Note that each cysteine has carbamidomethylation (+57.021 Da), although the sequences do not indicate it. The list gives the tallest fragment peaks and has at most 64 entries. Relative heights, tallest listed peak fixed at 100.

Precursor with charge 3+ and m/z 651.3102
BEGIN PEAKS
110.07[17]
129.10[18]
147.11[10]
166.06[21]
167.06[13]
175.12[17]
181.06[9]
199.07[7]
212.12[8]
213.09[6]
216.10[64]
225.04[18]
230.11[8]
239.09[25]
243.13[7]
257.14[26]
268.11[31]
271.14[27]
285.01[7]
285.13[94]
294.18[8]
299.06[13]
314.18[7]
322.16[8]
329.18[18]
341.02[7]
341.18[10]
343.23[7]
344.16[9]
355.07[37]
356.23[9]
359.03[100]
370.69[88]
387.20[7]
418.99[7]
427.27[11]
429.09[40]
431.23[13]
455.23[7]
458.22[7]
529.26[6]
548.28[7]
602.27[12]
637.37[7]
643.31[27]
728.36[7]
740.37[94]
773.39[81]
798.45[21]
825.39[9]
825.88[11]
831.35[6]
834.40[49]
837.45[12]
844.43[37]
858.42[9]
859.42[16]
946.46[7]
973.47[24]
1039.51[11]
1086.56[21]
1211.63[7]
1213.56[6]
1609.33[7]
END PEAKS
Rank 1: FHPDKNSSSDAETK(gg)FK
Certainty: 99%
Not ruled out: none in contention
Monoisotopic mass: 1950.9072 Da; Explained intensity: 21%; Bond coverage: 8 of 15; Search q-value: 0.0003; Measured neutral mass: 1950.909 Da; Order taken from the database: F1-H2, P3-D4, K5-N6, S9-D10, A11-E12, T13-K14
Ion assignments: 285.13: b2, 834.40: y14^2, 257.14: a2, 129.10: y1-H2O, 110.07: immonium H, 837.45: y6, 825.88: y14-NH3^2, 1039.51: y8, 147.11: y1, 825.39: y14-H2O^2, 294.18: y2, 728.36: y12^2, 637.37: y4, 1213.56: y10

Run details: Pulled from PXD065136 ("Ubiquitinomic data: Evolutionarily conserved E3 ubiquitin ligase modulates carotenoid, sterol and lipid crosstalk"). The sample was taken from Phaffia rhodozyma. Recorded for this sample: strain: CBS 6938; genotype: wild type; material: cells; time: 12 h culture; extract: K-ε-GG ubiquitin remnant peptide enrichment. Digested with trypsin. These are HCD spectra acquired on Q Exactive HF-X.